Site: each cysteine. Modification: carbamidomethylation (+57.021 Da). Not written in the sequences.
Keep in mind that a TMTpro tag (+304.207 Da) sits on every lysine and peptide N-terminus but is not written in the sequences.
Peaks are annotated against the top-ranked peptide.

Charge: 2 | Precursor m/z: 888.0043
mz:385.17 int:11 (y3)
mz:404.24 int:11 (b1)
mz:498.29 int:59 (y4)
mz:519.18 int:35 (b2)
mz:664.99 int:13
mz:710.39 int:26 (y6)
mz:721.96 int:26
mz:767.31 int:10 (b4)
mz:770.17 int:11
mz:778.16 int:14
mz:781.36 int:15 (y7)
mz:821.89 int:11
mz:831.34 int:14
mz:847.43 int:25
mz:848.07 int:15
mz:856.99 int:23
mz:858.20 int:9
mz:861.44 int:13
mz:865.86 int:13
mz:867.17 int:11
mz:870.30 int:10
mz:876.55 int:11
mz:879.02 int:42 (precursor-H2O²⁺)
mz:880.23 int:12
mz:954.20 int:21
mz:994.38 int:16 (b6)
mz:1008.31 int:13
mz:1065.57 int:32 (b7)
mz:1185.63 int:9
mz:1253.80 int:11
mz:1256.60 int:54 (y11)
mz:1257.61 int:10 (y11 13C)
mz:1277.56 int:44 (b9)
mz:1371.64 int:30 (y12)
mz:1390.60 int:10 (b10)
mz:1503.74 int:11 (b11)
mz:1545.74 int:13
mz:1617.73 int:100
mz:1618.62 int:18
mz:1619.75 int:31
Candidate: VDTFLNAPDILPR (near certain)
Modified residues: only the fixed ones
Monoisotopic mass: 1773.9950 Da
Precursor error: -0.5 ppm
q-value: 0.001
Protein's organism: Homo sapiens

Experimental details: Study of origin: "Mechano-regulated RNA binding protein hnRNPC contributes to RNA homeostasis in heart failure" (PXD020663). This sample is of Homo sapiens origin. The enzyme used for digestion was trypsin. Instrument = Orbitrap Fusion Lumos; fragmentation = CID. The fragment scans are low resolution (about ±0.5 m/z).